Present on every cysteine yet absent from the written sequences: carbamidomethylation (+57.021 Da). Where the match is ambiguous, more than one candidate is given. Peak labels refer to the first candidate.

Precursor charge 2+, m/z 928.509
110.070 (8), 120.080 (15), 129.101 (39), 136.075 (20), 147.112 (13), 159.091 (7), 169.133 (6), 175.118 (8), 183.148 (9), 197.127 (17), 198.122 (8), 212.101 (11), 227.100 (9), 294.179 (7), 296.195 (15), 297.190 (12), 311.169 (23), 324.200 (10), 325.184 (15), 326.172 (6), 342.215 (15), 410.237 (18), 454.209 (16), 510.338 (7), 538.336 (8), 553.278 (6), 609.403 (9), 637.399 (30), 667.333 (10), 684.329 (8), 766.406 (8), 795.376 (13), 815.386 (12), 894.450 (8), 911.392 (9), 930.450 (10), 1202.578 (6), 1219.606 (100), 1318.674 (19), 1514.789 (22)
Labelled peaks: 147.11 is y1; 294.18 is y2; 454.21 is y3; 553.28 is y4; 795.38 is y6; 894.45 is y7; 1219.61 is y10; 1318.67 is y11; 1514.79 is y13; 342.22 is b3; 538.34 is b5; 637.40 is b6; 129.10 is y1-18; 1202.58 is y10-17; 324.20 is b3-18; 325.18 is b3-17; 510.34 is a5; 609.40 is a6; 169.13 is internal-PV-28; 197.13 is internal-PV; 212.10 is internal-NP; 227.10 is internal-PE; 296.20 is internal-PVV; 311.17 is internal-VNP; 326.17 is internal-VPE; 410.24 is internal-VNPV; 667.33 is internal-PEVVNQ; 120.08 is Imm-F
Candidate peptides: {"KVNPVVPEVVNQVCFK": "99%"}
Modified residues: only the fixed ones
Explained intensity: 80%
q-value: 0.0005
Neutral mass: 1855.003 Da
Peptide ends: one end was not made by the enzyme
Residues whose order the peaks leave open: K1-N3, P4-V5, P7-V9, N11-Q12

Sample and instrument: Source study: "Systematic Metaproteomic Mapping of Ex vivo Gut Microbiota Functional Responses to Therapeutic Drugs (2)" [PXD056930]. Experimental condition: organism: human gut metagenome; material: feces (ex vivo cultured gut microbiota). The peptides come from proteins digested with trypsin. Mass spectrometer: Orbitrap Exploris 480. Fragmentation method: HCD.